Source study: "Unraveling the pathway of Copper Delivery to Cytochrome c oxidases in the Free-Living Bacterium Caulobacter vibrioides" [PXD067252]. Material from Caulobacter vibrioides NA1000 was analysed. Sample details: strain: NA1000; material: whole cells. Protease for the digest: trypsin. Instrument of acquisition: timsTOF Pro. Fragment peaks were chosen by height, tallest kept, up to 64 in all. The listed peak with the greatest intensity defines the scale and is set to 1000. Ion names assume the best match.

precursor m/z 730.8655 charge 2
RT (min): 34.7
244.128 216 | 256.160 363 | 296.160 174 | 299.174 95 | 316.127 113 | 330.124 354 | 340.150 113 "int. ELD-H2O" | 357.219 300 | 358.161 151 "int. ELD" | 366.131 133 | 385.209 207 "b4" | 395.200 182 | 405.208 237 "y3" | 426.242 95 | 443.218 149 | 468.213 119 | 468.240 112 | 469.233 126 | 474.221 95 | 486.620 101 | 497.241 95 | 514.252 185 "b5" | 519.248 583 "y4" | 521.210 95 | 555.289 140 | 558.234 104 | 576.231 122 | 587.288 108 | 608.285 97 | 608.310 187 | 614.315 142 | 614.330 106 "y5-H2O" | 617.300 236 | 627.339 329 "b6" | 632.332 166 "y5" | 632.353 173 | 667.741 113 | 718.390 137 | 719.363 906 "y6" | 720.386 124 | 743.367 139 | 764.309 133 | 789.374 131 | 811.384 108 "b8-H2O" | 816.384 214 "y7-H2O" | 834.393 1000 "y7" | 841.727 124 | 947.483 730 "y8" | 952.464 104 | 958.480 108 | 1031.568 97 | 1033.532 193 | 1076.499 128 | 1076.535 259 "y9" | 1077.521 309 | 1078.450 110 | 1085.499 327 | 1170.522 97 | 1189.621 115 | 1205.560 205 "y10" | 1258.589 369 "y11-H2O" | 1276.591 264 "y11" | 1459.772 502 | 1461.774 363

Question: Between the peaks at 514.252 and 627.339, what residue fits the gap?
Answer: The peaks are 113.087 apart, matching leucine or isoleucine (L/I) with residue mass 113.084.

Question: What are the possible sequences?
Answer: ALAEELDSLNTER [very strong]

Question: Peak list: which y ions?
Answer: y3, y4, y5, y6, y7, y8, y9, y10 and y11.

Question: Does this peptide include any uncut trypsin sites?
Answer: None.